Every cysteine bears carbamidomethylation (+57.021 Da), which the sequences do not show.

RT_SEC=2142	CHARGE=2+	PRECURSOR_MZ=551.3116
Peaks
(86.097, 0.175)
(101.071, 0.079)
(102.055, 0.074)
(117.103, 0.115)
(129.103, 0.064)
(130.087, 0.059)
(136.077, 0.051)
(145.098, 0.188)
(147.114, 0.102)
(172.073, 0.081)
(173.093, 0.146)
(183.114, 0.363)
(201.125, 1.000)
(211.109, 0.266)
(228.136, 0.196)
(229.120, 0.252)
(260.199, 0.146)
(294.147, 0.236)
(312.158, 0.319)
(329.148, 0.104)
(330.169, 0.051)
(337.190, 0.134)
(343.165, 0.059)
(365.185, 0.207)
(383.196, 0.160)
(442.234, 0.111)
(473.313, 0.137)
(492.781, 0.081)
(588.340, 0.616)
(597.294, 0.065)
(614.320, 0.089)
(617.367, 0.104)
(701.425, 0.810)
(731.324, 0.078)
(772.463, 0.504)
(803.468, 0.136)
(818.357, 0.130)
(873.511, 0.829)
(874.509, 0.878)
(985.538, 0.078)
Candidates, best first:
* EVTAIDNVLK	99%
Modifications: none; Chemical formula: C48H84N12O17; Share of listed intensity explained: 76%; Bonds covered: 7 of 9; Protein's organism: Prevotella intermedia
Fragment matches:
86.097 → L/I immonium
102.055 → a1
129.103 → y1-H2O
130.087 → y1-NH3
145.098 → internal-TA-CO
147.114 → y1
173.093 → internal-TA
201.125 → a2
211.109 → b2-H2O
229.120 → b2
260.199 → y2
312.158 → b3-H2O
329.148 → internal-DNV
330.169 → b3
343.165 → internal-IDN
383.196 → b4-H2O
442.234 → internal-IDNV
473.313 → y4
588.340 → y5
701.425 → y6
772.463 → y7
873.511 → y8
874.509 → y8 isotope

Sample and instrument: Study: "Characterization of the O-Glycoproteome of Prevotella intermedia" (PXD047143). Species sampled: Prevotella intermedia ATCC 25611 = DSM 20706. Recorded for this sample: strain: ATCC 25611. The peptides result from digestion with trypsin. Instrument used: Orbitrap Fusion Lumos.